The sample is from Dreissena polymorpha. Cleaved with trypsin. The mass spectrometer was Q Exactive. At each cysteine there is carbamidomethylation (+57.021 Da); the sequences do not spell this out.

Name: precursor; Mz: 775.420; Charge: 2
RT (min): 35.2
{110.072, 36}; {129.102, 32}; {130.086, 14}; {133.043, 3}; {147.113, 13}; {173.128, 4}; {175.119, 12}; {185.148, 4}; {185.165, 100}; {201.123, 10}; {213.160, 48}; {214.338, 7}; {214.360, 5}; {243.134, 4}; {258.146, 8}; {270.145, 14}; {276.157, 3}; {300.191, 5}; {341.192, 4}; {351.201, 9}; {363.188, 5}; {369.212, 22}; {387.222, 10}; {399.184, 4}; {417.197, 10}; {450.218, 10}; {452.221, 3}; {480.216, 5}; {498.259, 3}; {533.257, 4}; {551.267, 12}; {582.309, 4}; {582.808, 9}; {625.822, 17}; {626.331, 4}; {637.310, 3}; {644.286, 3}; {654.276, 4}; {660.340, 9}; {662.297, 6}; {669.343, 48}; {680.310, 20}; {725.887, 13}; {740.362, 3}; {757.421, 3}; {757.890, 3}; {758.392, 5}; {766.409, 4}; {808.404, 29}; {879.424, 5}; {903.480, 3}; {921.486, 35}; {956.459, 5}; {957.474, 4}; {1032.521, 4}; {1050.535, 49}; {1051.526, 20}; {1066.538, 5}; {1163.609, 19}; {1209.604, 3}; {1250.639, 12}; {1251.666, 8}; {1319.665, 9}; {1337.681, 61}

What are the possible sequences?
VISSIELKETSSEK
Estimated probability: 99%
Competing matches: none found

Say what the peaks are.
y1 at 147.113, y2 at 276.157, y3 at 363.188, y4 at 450.218, y5 at 551.267, y6 at 680.310, y7 at 808.404, y8 at 921.486, y9 at 1050.535, y10 at 1163.609, y10++ at 582.309, y11 at 1250.639, y11++ at 625.822, y12 at 1337.681, y12++ at 669.343, y13++ at 725.887, b2 at 213.160, b3 at 300.191, b4 at 387.222, y1-H2O at 129.102, y1-NH3 at 130.086, y2-H2O at 258.146, y5-H2O at 533.257, y6-H2O at 662.297, y8-H2O at 903.480, y9-H2O at 1032.521, y12-H2O at 1319.665, y12-H2O++ at 660.340, b4-H2O at 369.212, a2 at 185.165, prec-H2O++ at 766.409, int. IS-CO at 173.128, int. IS at 201.123, int. IE at 243.134, int. SSIE at 417.197